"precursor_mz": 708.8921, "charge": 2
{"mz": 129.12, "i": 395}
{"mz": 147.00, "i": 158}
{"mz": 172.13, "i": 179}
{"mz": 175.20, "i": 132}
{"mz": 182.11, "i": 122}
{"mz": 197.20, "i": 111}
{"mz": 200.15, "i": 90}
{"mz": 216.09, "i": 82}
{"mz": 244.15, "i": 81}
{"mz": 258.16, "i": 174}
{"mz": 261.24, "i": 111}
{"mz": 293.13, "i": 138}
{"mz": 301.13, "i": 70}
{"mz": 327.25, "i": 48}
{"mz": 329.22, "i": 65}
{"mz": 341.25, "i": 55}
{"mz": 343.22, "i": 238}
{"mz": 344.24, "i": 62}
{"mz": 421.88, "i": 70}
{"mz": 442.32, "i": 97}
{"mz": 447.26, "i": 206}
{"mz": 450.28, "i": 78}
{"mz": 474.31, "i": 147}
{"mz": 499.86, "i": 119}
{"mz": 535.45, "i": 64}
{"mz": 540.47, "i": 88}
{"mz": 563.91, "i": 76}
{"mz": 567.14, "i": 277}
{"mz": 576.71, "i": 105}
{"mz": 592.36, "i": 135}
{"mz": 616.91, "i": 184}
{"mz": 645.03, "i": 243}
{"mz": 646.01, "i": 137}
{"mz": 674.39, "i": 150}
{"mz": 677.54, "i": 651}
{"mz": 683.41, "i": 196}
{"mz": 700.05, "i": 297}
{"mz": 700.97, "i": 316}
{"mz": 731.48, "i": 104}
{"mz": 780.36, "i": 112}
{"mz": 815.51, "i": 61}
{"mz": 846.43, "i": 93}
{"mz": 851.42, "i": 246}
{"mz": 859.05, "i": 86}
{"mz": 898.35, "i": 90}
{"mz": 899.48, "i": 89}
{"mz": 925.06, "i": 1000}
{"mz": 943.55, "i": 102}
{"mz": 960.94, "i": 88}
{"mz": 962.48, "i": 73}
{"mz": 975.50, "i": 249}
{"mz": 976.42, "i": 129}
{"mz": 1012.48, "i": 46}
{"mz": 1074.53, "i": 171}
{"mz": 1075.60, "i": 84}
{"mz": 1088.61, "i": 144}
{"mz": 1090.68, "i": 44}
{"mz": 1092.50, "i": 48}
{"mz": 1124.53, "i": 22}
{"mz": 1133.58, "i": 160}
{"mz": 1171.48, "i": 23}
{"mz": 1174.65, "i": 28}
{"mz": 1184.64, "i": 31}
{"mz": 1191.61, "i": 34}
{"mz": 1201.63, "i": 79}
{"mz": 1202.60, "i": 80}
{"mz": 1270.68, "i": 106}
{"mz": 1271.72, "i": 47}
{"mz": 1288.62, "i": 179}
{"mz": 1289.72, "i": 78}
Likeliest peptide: KSLIEDKEMPVK
Reliability: 0.99
Monoisotopic mass: 1415.7694 Da; Precursor mass error: +0.2 ppm; Share of listed intensity explained: 34%; Protein's organism: Homo sapiens
Fragment assignments: y1-18 (129.12), precursor-18^2 (700.05), y8 (975.50), y11^2 (645.03), y3 (343.22), y11 (1288.62), b9 (1074.53), y1 (147.00), y4 (474.31), y9 (1088.61), y8+i (976.42), b11 (1270.68), y6 (731.48), b8 (943.55), b4 (442.32), y7 (846.43), b9+i (1075.60), b2 (216.09), y10 (1201.63), y11+i (1289.72), a3 (301.13), b3 (329.22), y10-17 (1184.64), b10 (1171.48)

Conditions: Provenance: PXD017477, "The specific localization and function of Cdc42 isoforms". This one is from Homo sapiens. The protease used was trypsin. Mass spectrometer Orbitrap Fusion, fragmentation HCD. Low-resolution MS/MS; allow 0.5 m/z on fragment masses.